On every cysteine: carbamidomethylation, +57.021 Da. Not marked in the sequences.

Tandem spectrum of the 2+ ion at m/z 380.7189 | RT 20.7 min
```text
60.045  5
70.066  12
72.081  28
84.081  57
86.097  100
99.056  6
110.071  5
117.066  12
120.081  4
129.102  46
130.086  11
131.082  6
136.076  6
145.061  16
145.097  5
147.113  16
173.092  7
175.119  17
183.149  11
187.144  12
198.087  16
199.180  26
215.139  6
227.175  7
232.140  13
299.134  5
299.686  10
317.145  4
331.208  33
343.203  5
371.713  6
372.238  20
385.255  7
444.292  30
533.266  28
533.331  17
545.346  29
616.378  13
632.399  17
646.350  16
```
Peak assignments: [(175.119, "y_1+ +R"), (232.140, "y_2+ +G"), (331.208, "y_3+ +V"), (444.292, "y_4+ +L"), (545.346, "y_5+ +T"), (616.378, "y_6+ +A"), (145.061, "b_2+ +GS"), (317.145, "b_4+ +AT"), (299.686, "y_6-H2O++"), (343.203, "y_7-H2O++"), (198.087, "b_3-H2O+"), (299.134, "b_4-H2O+"), (117.066, "a_2+"), (371.713, "p-H2O++"), (145.097, "internal AT-CO"), (173.092, "internal AT"), (187.144, "internal TL-CO"), (215.139, "internal TL"), (60.045, "imm(S)"), (72.081, "imm(V)"), (86.097, "imm(L/I)")]
Likeliest peptide: GSATLVGR, secure
Formula: C31H57N11O11
Precursor mass error: -0.9 ppm
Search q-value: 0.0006
Source protein: Argininosuccinate synthase (argG, A0ABX6EJS6)

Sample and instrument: Species: Methylocystis hydrogenophila. Cleavage enzyme: trypsin. Analysis was carried out on Q Exactive.